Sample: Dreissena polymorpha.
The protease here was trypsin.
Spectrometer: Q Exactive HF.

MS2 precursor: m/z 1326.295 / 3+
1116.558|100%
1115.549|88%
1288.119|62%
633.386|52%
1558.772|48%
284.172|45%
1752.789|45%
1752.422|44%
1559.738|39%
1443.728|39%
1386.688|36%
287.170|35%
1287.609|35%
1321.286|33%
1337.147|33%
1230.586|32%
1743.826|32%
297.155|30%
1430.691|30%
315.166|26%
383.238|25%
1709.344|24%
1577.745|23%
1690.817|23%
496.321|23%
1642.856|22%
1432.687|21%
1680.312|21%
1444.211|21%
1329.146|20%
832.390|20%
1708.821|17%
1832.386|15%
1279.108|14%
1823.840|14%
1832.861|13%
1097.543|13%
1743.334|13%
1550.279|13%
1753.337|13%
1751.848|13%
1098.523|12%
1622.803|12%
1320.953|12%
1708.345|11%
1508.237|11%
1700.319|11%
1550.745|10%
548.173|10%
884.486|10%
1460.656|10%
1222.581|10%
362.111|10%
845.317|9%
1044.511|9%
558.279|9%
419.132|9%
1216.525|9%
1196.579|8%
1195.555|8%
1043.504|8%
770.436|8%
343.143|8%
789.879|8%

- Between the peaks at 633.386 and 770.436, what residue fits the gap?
  They sit 137.050 apart, and that matches histidine (H) (residue mass 137.059).

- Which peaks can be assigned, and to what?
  {"284.172": "y2", "383.238": "y3", "496.321": "y4", "633.386": "y5", "770.436": "y6", "884.486": "y7", "1044.511": "y8", "1115.549": "y9", "558.279": "y9++", "1230.586": "y10", "1430.691": "y12", "1577.745": "y13", "1690.817": "y14", "1287.609": "y22++", "1337.147": "y23++", "1386.688": "y24++", "1622.803": "y28++", "1708.345": "y30++", "1751.848": "y31++", "315.166": "b4", "1098.523": "y9-NH3", "1559.738": "y13-H2O", "1279.108": "y22-NH3++", "1743.334": "y31-NH3++", "297.155": "b4-H2O", "845.317": "b9-NH3", "287.170": "a4", "419.132": "internal-C[Carbamidomethyl]SGN", "1116.558": "y9 isotope", "1288.119": "y22++ isotope", "1743.826": "y31-NH3++ isotope"}

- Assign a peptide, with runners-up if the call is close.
  GGSLC[Carbamidomethyl]SGNETELVVNNDRQQGALFSLDAC[Carbamidomethyl]NHHLVHK, probability 99%

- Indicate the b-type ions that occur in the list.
  b4.

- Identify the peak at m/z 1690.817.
  m/z 1690.817 is identified as y14, representing the last 14 residues (LFSLDACNHHLVHK), charge 1+.

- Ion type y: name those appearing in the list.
  y2, y3, y4, y5, y6, y7, y8, y9, y10, y12, y13, y14, y22, y23, y24, y28, y30 and y31.